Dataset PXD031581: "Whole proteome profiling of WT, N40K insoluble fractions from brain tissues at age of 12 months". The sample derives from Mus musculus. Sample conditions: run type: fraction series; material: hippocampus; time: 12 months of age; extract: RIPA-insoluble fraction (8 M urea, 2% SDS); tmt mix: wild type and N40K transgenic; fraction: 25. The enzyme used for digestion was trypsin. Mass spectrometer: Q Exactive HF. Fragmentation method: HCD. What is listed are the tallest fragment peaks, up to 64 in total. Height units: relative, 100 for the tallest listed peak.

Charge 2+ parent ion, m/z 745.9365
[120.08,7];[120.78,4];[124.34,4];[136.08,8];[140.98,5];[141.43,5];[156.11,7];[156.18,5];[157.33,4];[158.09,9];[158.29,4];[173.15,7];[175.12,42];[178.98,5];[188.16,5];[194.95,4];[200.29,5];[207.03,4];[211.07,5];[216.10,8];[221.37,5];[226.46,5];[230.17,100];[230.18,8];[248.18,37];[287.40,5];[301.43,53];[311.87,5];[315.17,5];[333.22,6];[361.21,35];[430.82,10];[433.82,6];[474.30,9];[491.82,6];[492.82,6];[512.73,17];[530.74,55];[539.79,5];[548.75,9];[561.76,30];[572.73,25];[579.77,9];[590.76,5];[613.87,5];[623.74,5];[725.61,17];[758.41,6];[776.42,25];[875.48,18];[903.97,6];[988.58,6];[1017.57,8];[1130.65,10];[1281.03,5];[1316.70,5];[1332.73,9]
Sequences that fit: {"(+229.16)-MISSQVISQLR": 0.99}
Modified residues: a TMT 6/10/11-plex tag on the N-terminus; Molecular formula: C61[13C]4H116N17[15N]O19S; Theoretical neutral mass: 1489.8489 Da; Error: +6.4 ppm; Protein match: Cytoplasmic dynein 2 heavy chain 1 (Dync2h1, Q45VK7); Precursor neutral mass: 1489.858 Da; Order not fixed by the main ion series: S3-Q5, S8-L10
What each peak is: 175.12 is y1; 1017.57 is y9; 1130.65 is y10; 361.21 is b1; 474.30 is b2; 776.42 is b5; 875.48 is b6; 988.58 is b7; 158.09 is y1-NH3; 758.41 is b5-H2O; 333.22 is a1; 315.17 is internal SQV; 230.17 is whole tag